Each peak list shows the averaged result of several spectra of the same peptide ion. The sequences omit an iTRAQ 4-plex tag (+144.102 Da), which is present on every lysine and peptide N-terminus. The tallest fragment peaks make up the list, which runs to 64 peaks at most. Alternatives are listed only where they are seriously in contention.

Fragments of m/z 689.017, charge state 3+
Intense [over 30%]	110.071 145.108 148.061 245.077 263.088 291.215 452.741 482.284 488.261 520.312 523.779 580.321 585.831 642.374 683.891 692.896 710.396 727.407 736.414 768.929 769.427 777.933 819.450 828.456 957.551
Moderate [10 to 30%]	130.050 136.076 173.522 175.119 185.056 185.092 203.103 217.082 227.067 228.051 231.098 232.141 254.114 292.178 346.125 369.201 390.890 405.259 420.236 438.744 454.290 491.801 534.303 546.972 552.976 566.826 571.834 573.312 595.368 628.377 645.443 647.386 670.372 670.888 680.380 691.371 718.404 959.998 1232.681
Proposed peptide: SHLIDKGMLTSTTEDE
Reliability: 0.99
Competing matches: none in contention
Modifications: only the fixed ones | Elemental formula: C81[13C]6H145N21[15N]2O32S | Calculated monoisotopic mass: 2064.0289 Da | Cleavages seen: 13 of 15 | Order not shown by the fragments: T12-E14
Fragment matches: 148.061 -> y(1), 263.088 -> y(2), 232.141 -> b(1), 369.201 -> b(2), 482.284 -> b(3), 595.368 -> b(4), 710.396 -> b(5), 491.801 -> b(6)^2+, 520.312 -> b(7)^2+, 585.831 -> b(8)^2+, 642.374 -> b(9)^2+, 692.896 -> b(10)^2+, 736.414 -> b(11)^2+, 130.050 -> y(1)-H2O, 245.077 -> y(2)-H2O, 683.891 -> b(10)-H2O^2+, 727.407 -> b(11)-H2O^2+, 777.933 -> b(12)-H2O^2+, 828.456 -> b(13)-H2O^2+, 454.290 -> a(3), 185.092 -> internal TT-H2O, 203.103 -> internal TT, 231.098 -> internal TE, 346.125 -> internal TED, 110.071 -> immonium H, 145.108 -> tag ion

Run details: The sample was obtained from Plasmodium falciparum. MS2 fragmentation method: HCD.